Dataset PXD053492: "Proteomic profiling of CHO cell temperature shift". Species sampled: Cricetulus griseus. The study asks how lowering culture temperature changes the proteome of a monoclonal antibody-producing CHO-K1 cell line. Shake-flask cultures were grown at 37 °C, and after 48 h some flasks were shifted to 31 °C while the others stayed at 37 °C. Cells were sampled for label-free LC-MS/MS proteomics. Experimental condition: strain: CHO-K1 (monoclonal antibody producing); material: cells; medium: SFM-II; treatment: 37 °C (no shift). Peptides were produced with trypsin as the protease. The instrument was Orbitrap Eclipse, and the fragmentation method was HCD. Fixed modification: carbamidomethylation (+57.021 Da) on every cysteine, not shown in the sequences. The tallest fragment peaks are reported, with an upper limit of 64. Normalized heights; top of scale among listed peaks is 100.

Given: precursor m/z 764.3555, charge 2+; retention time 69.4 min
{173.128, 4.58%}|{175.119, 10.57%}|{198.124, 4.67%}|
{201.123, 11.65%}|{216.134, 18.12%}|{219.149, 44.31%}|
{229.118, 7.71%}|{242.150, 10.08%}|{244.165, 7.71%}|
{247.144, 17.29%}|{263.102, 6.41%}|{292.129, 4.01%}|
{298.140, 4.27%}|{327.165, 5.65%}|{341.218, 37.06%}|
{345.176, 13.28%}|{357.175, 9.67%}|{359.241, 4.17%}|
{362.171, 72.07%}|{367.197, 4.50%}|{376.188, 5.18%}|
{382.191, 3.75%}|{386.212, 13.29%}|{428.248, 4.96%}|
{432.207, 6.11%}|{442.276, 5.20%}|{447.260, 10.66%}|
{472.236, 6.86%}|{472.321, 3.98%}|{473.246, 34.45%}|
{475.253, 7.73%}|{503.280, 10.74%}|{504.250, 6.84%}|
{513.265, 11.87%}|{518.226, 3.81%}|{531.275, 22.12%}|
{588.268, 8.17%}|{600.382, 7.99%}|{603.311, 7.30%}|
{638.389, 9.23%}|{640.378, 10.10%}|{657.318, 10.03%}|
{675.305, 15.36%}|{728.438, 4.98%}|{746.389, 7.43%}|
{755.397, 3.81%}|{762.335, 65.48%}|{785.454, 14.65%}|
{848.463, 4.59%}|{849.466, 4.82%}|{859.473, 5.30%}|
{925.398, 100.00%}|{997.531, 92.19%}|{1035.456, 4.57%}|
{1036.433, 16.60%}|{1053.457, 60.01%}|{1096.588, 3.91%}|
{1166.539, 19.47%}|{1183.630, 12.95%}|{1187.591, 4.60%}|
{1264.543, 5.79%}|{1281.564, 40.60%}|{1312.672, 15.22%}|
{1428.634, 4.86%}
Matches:
* VFDLQYSSDSPNR	0.99
PTMs: none | Monoisotopic mass: 1526.7001 Da | Intensity explained: 60% | Backbone bonds with an ion: 11 of 12 | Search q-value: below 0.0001 | Observed mass: 1526.696 Da | Stretches of unproven order: P11-N12
Peak assignments: 175.119 [y1], 201.123 [internal-DL-CO], 219.149 [a2], 229.118 [internal-DL], 242.150 [internal-LQ], 247.144 [b2], 263.102 [internal-FD], 292.129 [internal-QY], 357.175 [internal-DLQ], 362.171 [b3], 376.188 [internal-FDL], 386.212 [y3], 447.260 [a4], 473.246 [y4], 475.253 [b4], 518.226 [y9-H2O 2+], 588.268 [y5], 603.311 [b5], 675.305 [y6], 762.335 [y7], 925.398 [y8], 1036.433 [y9-NH3], 1053.457 [y9], 1166.539 [y10], 1264.543 [y11-NH3], 1281.564 [y11], 1428.634 [y12]
Probably mixed in: SKESVPDFPLSPPK/2 at m/z 764.40, with 216.134 [b2], 244.165 [y2], 341.218 [y3], 345.176 [b3], 428.248 [y4], 432.207 [b4], 531.275 [b5], 638.389 [y6], 785.454 [y7], 997.531 [y9], 1183.630 [y11], 1187.591 [b11], 1312.672 [y12]